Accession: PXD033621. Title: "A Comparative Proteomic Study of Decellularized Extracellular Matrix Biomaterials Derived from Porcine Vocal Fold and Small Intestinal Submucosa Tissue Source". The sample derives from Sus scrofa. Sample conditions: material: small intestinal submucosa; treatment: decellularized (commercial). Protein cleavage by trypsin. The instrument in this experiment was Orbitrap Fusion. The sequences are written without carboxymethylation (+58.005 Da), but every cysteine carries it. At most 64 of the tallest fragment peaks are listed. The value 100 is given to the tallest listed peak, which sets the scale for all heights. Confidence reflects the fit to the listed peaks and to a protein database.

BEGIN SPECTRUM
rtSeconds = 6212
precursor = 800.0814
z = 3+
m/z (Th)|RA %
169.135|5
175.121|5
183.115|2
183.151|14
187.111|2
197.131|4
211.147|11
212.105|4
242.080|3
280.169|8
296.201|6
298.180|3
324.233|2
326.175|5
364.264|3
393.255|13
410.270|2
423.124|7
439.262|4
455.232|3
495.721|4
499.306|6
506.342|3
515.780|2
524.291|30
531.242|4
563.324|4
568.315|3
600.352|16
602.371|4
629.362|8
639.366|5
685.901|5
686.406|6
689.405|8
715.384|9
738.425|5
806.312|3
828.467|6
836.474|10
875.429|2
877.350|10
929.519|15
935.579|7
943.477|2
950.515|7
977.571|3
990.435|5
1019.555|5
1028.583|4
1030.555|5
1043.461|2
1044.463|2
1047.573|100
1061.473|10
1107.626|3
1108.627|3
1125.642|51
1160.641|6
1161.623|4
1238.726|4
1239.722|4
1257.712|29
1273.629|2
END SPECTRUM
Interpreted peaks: 175.12 is y(1), 242.08 is b(3)-H2O, 280.17 is PVT-H2O internal, 298.18 is PVT internal, 423.12 is b(4), 455.23 is PSGAAA internal, 499.31 is y(4), 563.32 is y(10)(2+), 600.35 is y(5), 715.38 is y(6), 806.31 is b(9), 828.47 is y(7), 877.35 is b(10), 929.52 is y(8), 990.44 is b(11), 1028.58 is y(9), 1043.46 is b(12)-H2O, 1044.46 is b(12)-H2O M+1, 1061.47 is b(12), 1107.63 is y(10)-H2O, 1108.63 is y(10)-H2O M+1, 1125.64 is y(10), 1238.73 is y(11), 1239.72 is y(11) M+1, 1273.63 is b(14)
Putative peptide: DSGM[Dioxidation]PSGAAAIAVLPVTLDTPLNR
Estimated confidence: very likely
Mods: dioxidation on M4
Molecular formula: C102H172N28O36S
Error: +0.6 ppm
Backbone bonds with an ion: 14 of 23
Stretches of unproven order: D1-M4, P5-A9, P21-N23